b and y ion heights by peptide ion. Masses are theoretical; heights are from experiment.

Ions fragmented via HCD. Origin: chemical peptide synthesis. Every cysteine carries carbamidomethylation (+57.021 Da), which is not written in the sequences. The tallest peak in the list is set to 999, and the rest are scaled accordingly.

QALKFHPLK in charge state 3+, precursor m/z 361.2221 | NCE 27
(147.113,654) = y1+
(179.128,520) = y3++
(247.658,116) = y4++
(260.197,324) = y2+
(313.187,60) = b3+
(321.192,151) = y5++
(357.250,999) = y3+
(385.240,269) = y6++
(441.782,116) = y7++
(468.277,192) = b8++
(477.300,158) = y8++
(494.309,191) = y4+
(641.377,191) = y5+
(769.472,95) = y6+

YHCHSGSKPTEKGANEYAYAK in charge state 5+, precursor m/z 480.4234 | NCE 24
(147.113,77) = y1+
(218.150,79) = y2+
(226.629,21) = y4++
(299.613,64) = b4++
(301.130,82) = b2+
(308.160,60) = y5++
(319.805,7) = b8+++
(343.129,17) = b5++
(381.213,167) = y3+
(429.703,9) = y7++
(452.250,472) = y4+
(479.203,87) = b8++
(481.237,999) = y13+++
(514.237,94) = b14+++
(552.251,29) = b15+++
(552.946,6) = y15+++
(571.953,58) = y16+++
(578.254,13) = b10++
(595.265,276) = b16+++
(598.219,15) = b4+
(600.964,135) = y17+++
(615.314,202) = y5+
(622.301,7) = y11++
(642.775,18) = b11++
(649.620,39) = b17+++
(672.825,10) = y12++
(673.299,96) = b18+++
(721.352,33) = y13++
(727.653,26) = b19+++
(735.333,7) = b13++
(744.356,49) = y6+
(770.852,27) = b14++
(829.305,7) = b7+
(892.394,7) = b16++
(1009.445,10) = b18++

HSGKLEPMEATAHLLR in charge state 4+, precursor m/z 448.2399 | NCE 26
(175.119,99) = y1+
(225.098,92) = b2+
(262.153,29) = b5++
(269.677,194) = y4++
(288.203,141) = y2+
(326.674,279) = b6++
(355.719,34) = y6++
(375.201,52) = b7++
(380.206,682) = y10+++
(391.238,141) = y7++
(401.287,394) = y3+
(410.215,120) = b4+
(440.721,46) = b8++
(455.759,215) = y8++
(463.891,82) = b13+++
(501.586,30) = b14+++
(505.242,67) = b9++
(522.620,40) = y14+++
(523.299,27) = b5+
(538.346,296) = y4+
(540.761,88) = b10++
(551.631,193) = y15+++
(569.805,999) = y10++
(591.285,94) = b11++
(609.383,168) = y5+
(626.803,49) = b12++
(634.327,115) = y11++
(652.341,245) = b6+
(710.431,169) = y6+
(781.468,146) = y7+
(910.510,221) = y8+
(1041.551,51) = y9+

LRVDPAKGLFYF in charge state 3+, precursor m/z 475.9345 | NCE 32
(166.086,999) = y1+
(270.192,49) = b2+
(329.150,112) = y2+
(390.740,26) = b7++
(419.251,136) = b8++
(475.793,132) = b9++
(484.288,996) = b4+
(549.327,83) = b10++
(581.341,101) = b5+
(630.859,27) = b11++
(652.378,490) = b6+
(780.473,215) = b7+
(837.494,48) = b8+
(950.578,47) = b9+

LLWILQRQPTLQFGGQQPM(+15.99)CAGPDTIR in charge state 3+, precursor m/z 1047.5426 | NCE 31
(175.119,135) = y1+
(227.175,130) = b2+
(288.203,72) = y2+
(301.169,15) = y5++
(389.251,205) = y3+
(413.255,375) = b3+
(518.731,17) = y9++
(526.339,221) = b4+
(567.258,544) = y10++
(601.330,201) = y5+
(625.374,52) = b10++
(639.423,72) = b5+
(658.352,515) = y6+
(681.916,17) = b11++
(729.389,183) = y7+
(745.946,24) = b12++
(767.481,19) = b6+
(819.480,44) = b13++
(889.420,263) = y8+
(923.583,268) = b7+
(1036.455,50) = y9+
(1045.493,21) = y19++
(1051.641,462) = b8+
(1133.508,999) = y10+
(1187.573,47) = y21++
(1249.742,90) = b10+
(1251.602,59) = y22++
(1261.566,86) = y11+
(1308.145,67) = y23++
(1362.826,176) = b11+
(1457.726,19) = y25++
(1490.884,150) = b12+
(1503.668,73) = y14+
(1637.953,60) = b13+
(1694.974,19) = b14+

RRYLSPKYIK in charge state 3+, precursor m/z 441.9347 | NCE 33
(147.113,321) = y1+
(157.108,19) = b2++
(238.640,9) = b3++
(260.197,75) = y2+
(295.182,14) = b4++
(324.708,47) = y5++
(338.698,76) = b5++
(387.224,19) = b6++
(423.260,30) = y3+
(451.272,999) = b7++
(532.804,414) = b8++
(551.355,6) = y4+
(589.346,182) = b9++
(589.357,182) = b4+
(648.408,19) = y5+
(676.389,8) = b5+
(735.440,6) = y6+
(773.442,27) = b6+
(901.537,32) = b7+
(1064.600,9) = b8+

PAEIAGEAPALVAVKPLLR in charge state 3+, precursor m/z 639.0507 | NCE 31
(169.097,561) = b2+
(175.119,80) = y1+
(298.140,999) = b3+
(313.721,17) = y5++
(363.255,9) = y6++
(398.774,65) = y7++
(411.224,395) = b4+
(448.308,90) = y8++
(482.261,185) = b5+
(498.340,349) = y4+
(504.850,55) = y9++
(539.282,68) = b6+
(540.369,12) = y10++
(588.895,652) = y11++
(624.414,286) = y12++
(626.435,244) = y5+
(668.325,74) = b7+
(688.935,85) = y13++
(717.446,753) = y14++
(725.503,216) = y6+
(739.362,145) = b8+
(752.964,865) = y15++
(796.540,487) = y7+
(809.506,260) = y16++
(874.027,173) = y17++
(895.609,276) = y8+
(907.452,122) = b10+
(909.546,87) = y18++
(1008.693,65) = y9+
(1020.536,76) = b11+
(1079.730,47) = y10+
(1119.604,14) = b12+
(1176.783,263) = y11+
(1247.820,46) = y12+
(1433.884,15) = y14+

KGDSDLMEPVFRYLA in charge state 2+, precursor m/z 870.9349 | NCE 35
(186.124,64) = b2+
(203.139,17) = y2+
(301.151,213) = b3+
(366.202,7) = y3+
(374.171,7) = b7++
(388.183,78) = b4+
(433.250,4) = y7++
(487.218,7) = b9++
(503.210,297) = b5+
(522.303,85) = y4+
(563.292,6) = y9++
(616.294,129) = b6+
(669.372,99) = y5+
(688.337,107) = b12++
(747.334,110) = b7+
(768.440,39) = y6+
(769.869,43) = b13++
(826.411,66) = b14++
(865.493,999) = y7+
(876.377,160) = b8+
(973.430,9) = b9+
(994.536,310) = y8+
(1072.498,40) = b10+
(1125.576,351) = y9+
(1219.566,11) = b11+
(1238.660,221) = y10+
(1353.687,43) = y11+
(1440.719,27) = y12+